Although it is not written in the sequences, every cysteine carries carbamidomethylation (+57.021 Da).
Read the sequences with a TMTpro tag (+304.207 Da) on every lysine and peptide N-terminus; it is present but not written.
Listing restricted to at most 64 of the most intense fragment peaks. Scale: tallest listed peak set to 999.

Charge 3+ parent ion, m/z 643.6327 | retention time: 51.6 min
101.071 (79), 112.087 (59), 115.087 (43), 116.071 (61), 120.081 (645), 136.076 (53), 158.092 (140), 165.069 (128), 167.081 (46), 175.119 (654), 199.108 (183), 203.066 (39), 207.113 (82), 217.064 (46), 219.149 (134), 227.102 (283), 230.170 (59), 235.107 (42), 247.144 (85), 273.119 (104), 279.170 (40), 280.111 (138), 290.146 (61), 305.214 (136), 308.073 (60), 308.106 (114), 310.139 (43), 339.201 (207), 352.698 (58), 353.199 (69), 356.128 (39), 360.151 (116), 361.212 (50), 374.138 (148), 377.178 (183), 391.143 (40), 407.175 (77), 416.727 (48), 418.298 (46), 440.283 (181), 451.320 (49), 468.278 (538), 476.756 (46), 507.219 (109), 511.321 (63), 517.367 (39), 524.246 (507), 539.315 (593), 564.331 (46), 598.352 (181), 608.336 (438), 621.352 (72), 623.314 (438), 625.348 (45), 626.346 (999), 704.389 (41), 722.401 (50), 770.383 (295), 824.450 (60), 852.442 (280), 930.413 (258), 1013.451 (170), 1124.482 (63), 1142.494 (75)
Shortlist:
1. YASPEM(ox)CFVFSDR 99%
Modifications: oxidation on M6
Calculated mass: 1927.8769 Da
Precursor mass error: -0.3 ppm
Bond coverage: 11 of 12
From protein: Adenylosuccinate lyase (ADSL, P30566)
Protein positions: 21-33
Neutral mass: 1927.876 Da
Residues the ladder does not order: P4-E5
Assignments: imm. R-NH3 = 112.087 | imm. F = 120.081 | imm. Y = 136.076 | y1-NH3 = 158.092 | y1 = 175.119 | int(PE-CO) = 199.108 | int(SD) = 203.066 | int(FS-CO) = 207.113 | int(FV-CO) = 219.149 | int(PE) = 227.102 | int(FS) = 235.107 | int(FV) = 247.144 | y2-NH3 = 273.119 | int(CF-CO) = 280.111 | y2 = 290.146 | intact tag = 305.214 | int(M(ox)C) = 308.073 | int(CF) = 308.106 | int(PEM(ox)-H2O) = 356.128 | y3-NH3 = 360.151 | int(PEM(ox)) = 374.138 | y3 = 377.178 | int(CFV) = 407.175 | a1 = 440.283 | b1 = 468.278 | y4-NH3 = 507.219 | a2 = 511.321 | y4 = 524.246 | b2 = 539.315 | a3 = 598.352 | b3-H2O = 608.336 | y5 = 623.314 | b3 = 626.346 | y6 = 770.383 | a5 = 824.450 | b5 = 852.442 | y7 = 930.413 | y8-CH4SO = 1013.451 | y9-CH4SO = 1142.494

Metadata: The sample derives from Homo sapiens. Recorded for this sample: strain: HEK293; material: cells; fraction: 8. Proteins were subjected to digestion with trypsin. Instrument and fragmentation method: Q Exactive, HCD.